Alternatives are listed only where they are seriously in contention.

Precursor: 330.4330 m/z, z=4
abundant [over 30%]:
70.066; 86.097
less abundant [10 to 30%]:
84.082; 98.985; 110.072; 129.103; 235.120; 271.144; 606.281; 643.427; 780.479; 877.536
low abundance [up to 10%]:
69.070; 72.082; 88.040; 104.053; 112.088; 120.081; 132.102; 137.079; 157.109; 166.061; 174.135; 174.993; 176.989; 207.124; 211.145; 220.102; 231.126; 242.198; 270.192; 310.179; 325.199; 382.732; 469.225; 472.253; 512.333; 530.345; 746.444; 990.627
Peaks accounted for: 84.082 is imm K-NH3 | 86.097 is imm L/I | 88.040 is imm D | 104.053 is imm M | 110.072 is imm H | 112.088 is imm R-NH3 | 235.120 is y3^2 | 242.198 is a2 | 270.192 is b2 | 469.225 is y3 | 472.253 is b4 | 606.281 is y4
Best candidate: RLSDLKHMRY (confidence 90%)
Mods: none
Chemical formula: C57H95N19O15S
Theoretical neutral mass: 1317.6976 Da
Precursor error: +4.0 ppm
Intensity explained: 45%
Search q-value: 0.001
From protein: HAUS augmin-like complex subunit 6 (HAUS6, Q7Z4H7)
Protein's organism: Homo sapiens

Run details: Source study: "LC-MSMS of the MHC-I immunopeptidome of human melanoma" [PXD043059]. The sample derives from Homo sapiens. Sample conditions: extract: MHC class I immunoprecipitated peptides. Sample preparation did not include digestion with a protease. Spectrometer: orbitrap.